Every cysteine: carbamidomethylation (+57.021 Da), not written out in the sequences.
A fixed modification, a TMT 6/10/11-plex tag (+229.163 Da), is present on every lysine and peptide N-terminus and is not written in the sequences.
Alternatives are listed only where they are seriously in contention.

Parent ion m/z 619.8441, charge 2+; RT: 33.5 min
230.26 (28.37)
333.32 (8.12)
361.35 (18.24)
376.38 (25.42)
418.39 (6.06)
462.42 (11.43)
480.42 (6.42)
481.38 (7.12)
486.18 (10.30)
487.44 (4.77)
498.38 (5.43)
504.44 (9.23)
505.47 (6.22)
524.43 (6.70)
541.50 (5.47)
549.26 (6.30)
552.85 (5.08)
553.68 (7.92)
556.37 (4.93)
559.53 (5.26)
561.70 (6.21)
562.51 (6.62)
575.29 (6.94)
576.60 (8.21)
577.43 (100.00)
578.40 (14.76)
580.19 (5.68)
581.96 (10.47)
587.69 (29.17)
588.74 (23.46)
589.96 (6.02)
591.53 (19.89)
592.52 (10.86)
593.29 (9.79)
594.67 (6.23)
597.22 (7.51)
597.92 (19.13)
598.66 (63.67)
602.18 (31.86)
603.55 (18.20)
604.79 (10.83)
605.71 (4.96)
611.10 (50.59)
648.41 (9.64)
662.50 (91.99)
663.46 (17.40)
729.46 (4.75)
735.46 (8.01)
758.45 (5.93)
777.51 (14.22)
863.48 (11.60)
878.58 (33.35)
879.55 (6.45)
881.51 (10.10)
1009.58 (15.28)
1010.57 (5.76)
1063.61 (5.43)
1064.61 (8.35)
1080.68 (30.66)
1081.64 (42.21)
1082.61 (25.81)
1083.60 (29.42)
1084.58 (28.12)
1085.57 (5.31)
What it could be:
1. MTDASQK: very strong, 99%
Molecular formula: C46[13C]8H93N11[15N]2O17S
Precursor mass error: -0.5 ppm
Intensity explained: 43%
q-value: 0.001
Taxon: Mus musculus
Neutral mass: 1237.674 Da
Peak annotations: 577.43 b3+, 662.50 y4+, 611.10 p-H2O++, 878.58 y6+, 376.38 y1+, 591.53 y3+, 361.35 b1+, 663.46 y4+ isotope, 578.40 b3+ isotope, 777.51 y5+, 863.48 b6+, 462.42 b2+, 648.41 b4+, 504.44 y2+, 333.32 a1+, 735.46 b5+, 879.55 y6+ isotope, 487.44 y2-NH3+

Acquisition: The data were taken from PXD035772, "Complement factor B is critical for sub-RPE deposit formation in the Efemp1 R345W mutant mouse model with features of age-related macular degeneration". This one is from Mus musculus. Protein digestion was performed with trypsin. Fragmentation by CID; spectra measured on Orbitrap Fusion Lumos. Fragment tolerance: 0.5 m/z.